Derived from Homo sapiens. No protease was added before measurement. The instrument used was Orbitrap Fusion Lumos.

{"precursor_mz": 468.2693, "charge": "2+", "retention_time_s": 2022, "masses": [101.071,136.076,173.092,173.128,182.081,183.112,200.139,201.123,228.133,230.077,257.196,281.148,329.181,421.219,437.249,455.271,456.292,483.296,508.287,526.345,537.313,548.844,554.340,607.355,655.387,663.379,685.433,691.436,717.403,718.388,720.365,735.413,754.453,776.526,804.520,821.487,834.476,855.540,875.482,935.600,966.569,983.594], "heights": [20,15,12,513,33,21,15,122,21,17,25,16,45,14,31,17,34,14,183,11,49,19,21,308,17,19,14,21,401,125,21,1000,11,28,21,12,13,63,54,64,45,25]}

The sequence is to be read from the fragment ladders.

Since the precursor at m/z 468.2693 has charge 2+, its neutral mass is 934.524 Da.

The y series is read from the C-terminus and starts from water plus a proton (19.018):
y1 182.081: +163.063 = Y
y2 281.148: +99.067 = V
y3 437.249: +156.101 = R
y4 508.287: +71.038 = A
y5 607.355: +99.068 = V
y6 735.413: +128.058 = Q
y7 834.476: +99.063 = V
Between the last y ion and the whole peptide (MH+): 101.06 = T

The b series goes from the N-terminus, and its starting value is a proton (1.007):
b2 201.123: +200.116 = a gap (could be L/I + S, or T + V, in either order)
b3 329.181: +128.058 = Q
b ion 655.387: +326.206 = an unassigned stretch
b ion 754.453: +99.066 = V
From the end of the b ladder to the whole peptide (MH+, less water): 163.07 = Y

The match is the peptide TVQVARVY. Its calculated mass is 934.524 Da.

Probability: 0.99
Ion assignments: 101.071 -> imm(Q), 136.076 -> imm(Y), 173.128 -> a2, 182.081 -> y1, 183.112 -> b2-18, 200.139 -> VQ-28 internal, 201.123 -> b2, 228.133 -> VQ internal, 281.148 -> y2, 329.181 -> b3, 437.249 -> y3, 455.271 -> QVAR internal, 508.287 -> y4, 607.355 -> y5, 655.387 -> b6, 718.388 -> y6-17, 735.413 -> y6, 754.453 -> b7, 834.476 -> y7